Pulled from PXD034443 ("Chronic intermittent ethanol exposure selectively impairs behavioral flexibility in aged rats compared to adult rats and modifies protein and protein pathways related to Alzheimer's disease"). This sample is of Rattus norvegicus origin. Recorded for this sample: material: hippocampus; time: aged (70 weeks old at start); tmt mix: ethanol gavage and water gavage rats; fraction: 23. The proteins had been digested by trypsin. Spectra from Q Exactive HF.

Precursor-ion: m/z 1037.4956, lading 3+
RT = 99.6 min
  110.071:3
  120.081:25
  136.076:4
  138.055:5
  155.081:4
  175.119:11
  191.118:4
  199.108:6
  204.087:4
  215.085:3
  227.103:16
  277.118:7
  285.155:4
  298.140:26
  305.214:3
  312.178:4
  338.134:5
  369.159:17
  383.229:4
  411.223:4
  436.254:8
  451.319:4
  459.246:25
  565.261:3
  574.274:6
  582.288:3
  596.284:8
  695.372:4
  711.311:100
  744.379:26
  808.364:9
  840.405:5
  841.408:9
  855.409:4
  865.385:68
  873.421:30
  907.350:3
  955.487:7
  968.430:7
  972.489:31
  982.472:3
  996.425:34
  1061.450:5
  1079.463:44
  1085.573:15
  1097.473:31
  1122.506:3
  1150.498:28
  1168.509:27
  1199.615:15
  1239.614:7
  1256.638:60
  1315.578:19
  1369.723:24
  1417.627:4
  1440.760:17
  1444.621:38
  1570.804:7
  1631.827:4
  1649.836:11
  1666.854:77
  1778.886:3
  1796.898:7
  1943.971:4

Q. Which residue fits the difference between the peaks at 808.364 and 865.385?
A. The spacing comes out at 57.021. That corresponds to glycine (G), residue mass 57.021.

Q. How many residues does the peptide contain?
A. Residues: 25.

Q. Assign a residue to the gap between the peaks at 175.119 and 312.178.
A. The interval measures 137.059 and matches histidine (H), residue mass 137.059.

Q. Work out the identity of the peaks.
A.
y1 +R	175.119
y2 +H	312.178
y3 +F	459.246
y4 +D	574.274
y6 +GL	744.379
y7 +E	873.421
y8 +V	972.489
y9 +L	1085.573
y10 +N	1199.615
y11 +G	1256.638
y12 +L	1369.723
y13 +A	1440.760
y15 +PE	1666.854
b1 +(+304.21)-M	436.254
b2 +C(+57.02)	596.284
b3 +D	711.311
b4 +P	808.364
b5 +G	865.385
b6 +M	996.425
b7 +T	1097.473
b8 +A	1168.509
b9 +F	1315.578
b10 +E	1444.621
y7-H2O	855.409
y11-NH3	1239.614
y15-NH3	1649.836
b7-H2O	1079.463
b8-H2O	1150.498
a6	968.430
internal-PG	155.081
internal-EP-CO	199.108
internal-EP	227.103
internal-FE	277.118
internal-LGN	285.155
internal-PEA	298.140
internal-PEAL	411.223
internal-PEALGN	582.288
imm. H	110.071
imm. F	120.081
tag ion	305.214

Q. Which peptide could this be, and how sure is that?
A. (+304.21)-MC(+57.02)DPGMTAFEPEALGNLVEGLDFHR [99%]

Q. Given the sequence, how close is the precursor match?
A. m/z calculated: 1037.4950. Resulting error: +0.6 ppm.

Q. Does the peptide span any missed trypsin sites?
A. Missed sites: 0.